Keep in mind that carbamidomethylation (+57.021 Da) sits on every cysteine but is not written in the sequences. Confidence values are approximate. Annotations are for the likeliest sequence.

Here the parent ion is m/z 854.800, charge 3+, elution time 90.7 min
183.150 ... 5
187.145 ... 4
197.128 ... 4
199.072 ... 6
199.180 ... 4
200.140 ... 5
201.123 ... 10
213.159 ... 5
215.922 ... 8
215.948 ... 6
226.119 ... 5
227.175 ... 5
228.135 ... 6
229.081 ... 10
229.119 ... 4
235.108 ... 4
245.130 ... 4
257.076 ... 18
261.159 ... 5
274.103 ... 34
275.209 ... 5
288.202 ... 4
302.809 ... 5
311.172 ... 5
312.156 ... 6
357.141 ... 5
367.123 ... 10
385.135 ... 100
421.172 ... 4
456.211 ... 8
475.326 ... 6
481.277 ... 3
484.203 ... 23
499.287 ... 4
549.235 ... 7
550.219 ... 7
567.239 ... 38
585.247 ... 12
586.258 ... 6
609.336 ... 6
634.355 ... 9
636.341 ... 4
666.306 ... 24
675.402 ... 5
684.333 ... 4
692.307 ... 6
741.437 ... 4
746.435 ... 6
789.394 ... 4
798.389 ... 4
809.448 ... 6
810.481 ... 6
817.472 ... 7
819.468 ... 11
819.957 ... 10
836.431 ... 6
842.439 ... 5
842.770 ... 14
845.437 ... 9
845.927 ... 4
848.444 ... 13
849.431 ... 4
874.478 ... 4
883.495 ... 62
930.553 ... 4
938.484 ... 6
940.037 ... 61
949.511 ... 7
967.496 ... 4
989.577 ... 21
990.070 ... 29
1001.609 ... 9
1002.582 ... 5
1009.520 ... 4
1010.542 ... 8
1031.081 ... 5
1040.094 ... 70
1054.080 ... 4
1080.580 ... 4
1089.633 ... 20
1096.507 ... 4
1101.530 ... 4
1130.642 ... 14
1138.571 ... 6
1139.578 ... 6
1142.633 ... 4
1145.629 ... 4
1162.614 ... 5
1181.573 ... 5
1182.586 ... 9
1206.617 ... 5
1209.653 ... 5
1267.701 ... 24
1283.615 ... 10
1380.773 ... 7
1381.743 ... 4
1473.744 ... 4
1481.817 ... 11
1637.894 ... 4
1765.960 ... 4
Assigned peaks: 385.135: b3, 1040.094: y21++, 883.495: y18++, 940.037: y19++, 567.239: b5-H2O, 990.070: y20++ 13C, 666.306: b6-H2O, 1267.701: y12, 484.203: b4, 989.577: y20++, 1089.633: y22++, 257.076: b2, 1130.642: y11, 585.247: b5, 819.468: y16++, 1481.817: y14, 229.081: a2, 201.123: int. VT, 367.123: b3-H2O, 1001.609: y10, 634.355: y12++, 1182.586: b12, 456.211: a4, 817.472: y8, 1380.773: y13, 836.431: b8-H2O, 228.135: int. QV, 475.326: y4, 746.435: y7, 675.402: y6, 357.141: a3, 275.209: y2, 1031.081: y21-H2O++, 200.140: int. QV-CO, 213.159: int. VI, 1637.894: y16, 1765.960: y18, 874.478: y18-H2O++, 930.553: y9, 684.333: b6
Leading candidate: (+26)-DDQVTVIGAGVTLHEALAAAESLKK
Confidence in the match: 85%
Other contenders: none close
Modified residues: an acetaldehyde adduct on the N-terminus
Explained intensity: 66%
Cleavages seen: 18 of 24
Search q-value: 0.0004
Protein match: Transketolase (Tkt, P40142)
Species: Mus musculus
Order not shown by the fragments: D1-D2, G8-A9, G10-V11, A20-E21, S22-L23

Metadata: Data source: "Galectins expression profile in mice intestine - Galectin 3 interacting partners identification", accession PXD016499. This sample is of Mus musculus origin. Experimental condition: strain: C57BL/6; material: jejunum enterocytes. The protease here was trypsin. Peptide fragmentation: HCD.